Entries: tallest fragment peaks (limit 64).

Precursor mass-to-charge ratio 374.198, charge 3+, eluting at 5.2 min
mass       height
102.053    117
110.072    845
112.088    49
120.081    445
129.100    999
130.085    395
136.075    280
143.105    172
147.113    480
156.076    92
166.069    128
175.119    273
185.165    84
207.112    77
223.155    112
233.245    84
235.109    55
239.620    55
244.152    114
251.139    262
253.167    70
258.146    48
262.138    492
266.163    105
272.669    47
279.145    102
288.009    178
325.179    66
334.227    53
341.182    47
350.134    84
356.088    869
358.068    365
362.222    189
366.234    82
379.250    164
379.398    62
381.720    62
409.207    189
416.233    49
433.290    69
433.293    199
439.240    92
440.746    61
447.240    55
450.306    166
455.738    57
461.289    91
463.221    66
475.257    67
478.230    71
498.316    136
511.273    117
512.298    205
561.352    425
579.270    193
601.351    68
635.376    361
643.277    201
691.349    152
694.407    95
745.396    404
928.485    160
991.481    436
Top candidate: KHLVM(+15.99)SFDK (very high)
PTMs: oxidation on M5
Chemical formula: C50H81N13O14S
Calculated monoisotopic mass: 1119.5747 Da
Matched intensity: 35%
Backbone bonds with an ion: 6 of 8
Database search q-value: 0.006
Peak assignments:
* 110.072 = immonium H
* 120.081 = immonium F
* 130.085 = y1-17
* 147.113 = y1
* 239.620 = y4-18^2+
* 262.138 = y2
* 266.163 = b2
* 350.134 = internal-SFD
* 362.222 = b3-17
* 379.250 = b3
* 409.207 = y3
* 461.289 = b4-17
* 478.230 = y4-18
* 561.352 = b5-64
* 643.277 = y5
* 928.485 = y8-64

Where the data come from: The peptides result from digestion with trypsin.